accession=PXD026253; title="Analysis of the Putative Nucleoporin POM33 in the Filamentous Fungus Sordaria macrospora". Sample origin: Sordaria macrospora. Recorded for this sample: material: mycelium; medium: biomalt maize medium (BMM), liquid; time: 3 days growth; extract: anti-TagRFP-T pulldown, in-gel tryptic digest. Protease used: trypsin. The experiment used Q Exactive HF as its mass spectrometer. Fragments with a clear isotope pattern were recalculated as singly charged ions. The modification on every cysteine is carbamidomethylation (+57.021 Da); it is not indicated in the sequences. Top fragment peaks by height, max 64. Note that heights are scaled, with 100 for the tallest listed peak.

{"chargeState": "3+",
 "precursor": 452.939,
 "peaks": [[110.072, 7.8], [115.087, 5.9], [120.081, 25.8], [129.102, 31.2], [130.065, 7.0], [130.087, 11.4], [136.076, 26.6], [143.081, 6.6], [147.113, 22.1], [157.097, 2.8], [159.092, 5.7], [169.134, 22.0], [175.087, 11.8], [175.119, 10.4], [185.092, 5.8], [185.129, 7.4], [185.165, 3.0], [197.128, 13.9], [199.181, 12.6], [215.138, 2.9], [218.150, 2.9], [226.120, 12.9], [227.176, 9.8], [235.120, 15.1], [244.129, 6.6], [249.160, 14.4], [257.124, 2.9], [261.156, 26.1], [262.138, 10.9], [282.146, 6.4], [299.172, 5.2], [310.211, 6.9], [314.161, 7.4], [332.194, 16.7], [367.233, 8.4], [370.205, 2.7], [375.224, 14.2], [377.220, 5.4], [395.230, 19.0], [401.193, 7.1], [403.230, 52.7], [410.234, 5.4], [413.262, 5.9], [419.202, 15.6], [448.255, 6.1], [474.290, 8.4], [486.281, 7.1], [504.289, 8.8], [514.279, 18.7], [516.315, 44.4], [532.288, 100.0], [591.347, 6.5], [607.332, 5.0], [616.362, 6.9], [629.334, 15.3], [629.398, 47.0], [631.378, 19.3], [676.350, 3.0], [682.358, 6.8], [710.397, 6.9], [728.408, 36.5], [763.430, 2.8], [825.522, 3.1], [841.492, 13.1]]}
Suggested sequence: HPPSIPVLIAANK, very strong, 99%
PTMs: none
Calculated monoisotopic mass: 1355.7925 Da
Share of listed intensity explained: 73%
Protein match: Signal recognition particle receptor subunit beta (SMACR_09603, A0A8S8ZKY3)
Position in protein: 246-258
Organism: Sordaria macrospora
Residues the ladder does not order: H1-P2, P3-S4
Peaks accounted for: 110.072 (immonium H), 115.087 (int. AA-28), 129.102 (y1-18), 130.087 (y1-17), 143.081 (int. AA), 147.113 (y1), 157.097 (int. PS-28), 169.134 (int. PV-28), 185.092 (int. PS), 185.129 (int. IA), 197.128 (int. PV), 199.181 (int. LI-28), 227.176 (int. LI), 235.120 (b2), 244.129 (y2-17), 257.124 (int. AAN), 261.156 (y2), 282.146 (int. PPS), 310.211 (int. IPV), 314.161 (b3-18), 332.194 (y3), 395.230 (int. PPSI), 401.193 (b4-18), 403.230 (y4), 413.262 (y8^2), 419.202 (b4), 504.289 (a5), 514.279 (b5-18), 516.315 (y5), 532.288 (b5), 591.347 (int. PPSIPV), 629.334 (b6), 629.398 (y6), 710.397 (b7-18), 728.408 (b7), 825.522 (y8), 841.492 (b8)